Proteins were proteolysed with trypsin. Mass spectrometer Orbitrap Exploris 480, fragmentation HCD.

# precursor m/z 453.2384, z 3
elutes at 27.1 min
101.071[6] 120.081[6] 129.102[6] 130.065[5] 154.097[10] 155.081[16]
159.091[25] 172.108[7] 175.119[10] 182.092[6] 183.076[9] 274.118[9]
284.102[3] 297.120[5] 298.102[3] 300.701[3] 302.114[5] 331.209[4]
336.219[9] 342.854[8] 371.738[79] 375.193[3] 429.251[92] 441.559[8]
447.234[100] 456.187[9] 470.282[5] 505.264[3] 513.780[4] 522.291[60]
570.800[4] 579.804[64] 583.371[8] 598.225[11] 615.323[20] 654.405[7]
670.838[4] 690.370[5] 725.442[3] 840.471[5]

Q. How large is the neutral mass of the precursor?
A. (m/z − 1.00728) × 3 = 1356.693 Da.

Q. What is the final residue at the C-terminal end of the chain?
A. Arginine, i.e. R.

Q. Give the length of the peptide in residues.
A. 12 residues in total.

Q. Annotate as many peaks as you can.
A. a1 (101.071), immonium W (159.091), a2 (172.108), y1 (175.119), b2-H2O (182.092), b2-NH3 (183.076), int. DW-CO (274.118), b3-H2O (297.120), b3-NH3 (298.102), y5^2+ (300.701), int. DW (302.114), y3 (331.209), y6^2+ (336.219), y7^2+ (371.738), y8^2+ (429.251), prec-H2O^3+ (447.234), y4-NH3 (470.282), y9-NH3^2+ (513.780), y9^2+ (522.291), y10-H2O^2+ (570.800), y10^2+ (579.804), y5-NH3 (583.371), b5-H2O (598.225), y11^2+ (615.323), y6-NH3 (654.405), y7-NH3 (725.442), y8-NH3 (840.471)

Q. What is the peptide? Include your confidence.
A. QADWDAALRGVR
P(correct): 99%

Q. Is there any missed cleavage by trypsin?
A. Missed after R9; count 1.

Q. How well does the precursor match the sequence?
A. The m/z should be 453.2372 in theory, so the error is +2.6 ppm.

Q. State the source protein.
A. Methylmalonyl-CoA mutase (Amuc_1984, B2UNS9), residues 131 to 142.

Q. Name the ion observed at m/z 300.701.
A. The ion observed at m/z 300.701 is y5^2+. It represents the last 5 residues (LRGVR), charge 2+.